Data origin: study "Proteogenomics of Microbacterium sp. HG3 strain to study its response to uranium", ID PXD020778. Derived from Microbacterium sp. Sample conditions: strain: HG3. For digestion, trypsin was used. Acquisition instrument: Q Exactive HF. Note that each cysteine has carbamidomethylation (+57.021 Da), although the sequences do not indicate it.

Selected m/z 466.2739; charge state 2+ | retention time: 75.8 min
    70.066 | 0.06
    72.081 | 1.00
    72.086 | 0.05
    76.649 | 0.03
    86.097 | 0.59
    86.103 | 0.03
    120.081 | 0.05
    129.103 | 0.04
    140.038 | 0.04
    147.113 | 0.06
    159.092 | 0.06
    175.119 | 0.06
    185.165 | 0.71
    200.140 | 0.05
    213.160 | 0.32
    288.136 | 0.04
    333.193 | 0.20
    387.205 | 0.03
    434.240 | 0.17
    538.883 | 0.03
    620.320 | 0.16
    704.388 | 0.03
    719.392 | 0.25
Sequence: VLVWTWK
Conf.: 99%
Alternatives: none found
PTMs: none | Elemental formula: C48H70N10O9 | Share of listed intensity explained: 89% | Cleavages seen: 5 of 6 | Measured neutral mass: 930.533 Da
Fragment matches: 147.113 (y1); 333.193 (y2); 434.240 (y3); 620.320 (y4); 719.392 (y5); 213.160 (b2); 129.103 (y1-H2O); 185.165 (a2); 288.136 (internal WT); 387.205 (internal VWT); 72.081 (V immonium); 86.097 (L/I immonium); 159.092 (W immonium)